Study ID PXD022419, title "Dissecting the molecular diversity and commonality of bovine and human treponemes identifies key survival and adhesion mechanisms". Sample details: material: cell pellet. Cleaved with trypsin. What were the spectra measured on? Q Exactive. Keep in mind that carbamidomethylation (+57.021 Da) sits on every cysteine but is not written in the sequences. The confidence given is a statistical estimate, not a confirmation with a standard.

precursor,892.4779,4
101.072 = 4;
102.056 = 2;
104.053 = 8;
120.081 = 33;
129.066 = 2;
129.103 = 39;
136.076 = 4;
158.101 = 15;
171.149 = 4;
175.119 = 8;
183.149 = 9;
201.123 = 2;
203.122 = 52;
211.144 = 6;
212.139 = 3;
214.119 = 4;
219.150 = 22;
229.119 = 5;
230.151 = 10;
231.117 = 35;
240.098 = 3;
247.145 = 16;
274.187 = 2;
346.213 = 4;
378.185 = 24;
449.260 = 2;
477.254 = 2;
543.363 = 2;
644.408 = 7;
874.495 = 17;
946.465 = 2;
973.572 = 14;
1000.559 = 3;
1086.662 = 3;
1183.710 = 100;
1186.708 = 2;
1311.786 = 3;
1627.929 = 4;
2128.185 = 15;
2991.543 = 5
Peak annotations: {"Imm-Q": 101.072, "Imm-E": 102.056, "Imm-M": 104.053, "Imm-F": 120.081, "GA internal": 129.066, "Imm-Y": 136.076, "y1": 175.119, "PI-CO internal": 183.149, "TV internal": 201.123, "a2": 203.122, "PI internal": 211.144, "TK-H2O internal": 212.139, "VF-CO internal": 219.150, "VE internal": 229.119, "TK internal": 230.151, "b2": 231.117, "VF internal": 247.145, "y2": 274.187, "VFV internal": 346.213, "b3": 378.185, "a4": 449.260, "b4": 477.254, "y5": 543.363, "y6": 644.408, "y8": 874.495, "y9": 973.572, "y20++": 1000.559, "y10": 1086.662, "y11": 1183.710, "y12": 1311.786, "y16": 1627.929, "y21": 2128.185, "y28": 2991.543}
Leading candidate: MVFVVEQSENYIKGDTVSGATKPIVTETGLVVR
Conf.: 99%
Alternative assignments: none found
Formula: C158H260N40O51S; Calculated mass: 3565.8702 Da; Share of listed intensity explained: 86%; Bond coverage: 16 of 32; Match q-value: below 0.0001; Source protein: Elongation factor P (efp, A0A0B7GVF3); Location: 129-161; Residues the ladder does not order: M1-V2, E6-I12, G14-V17, S18-T21, T26-E27, G29-V31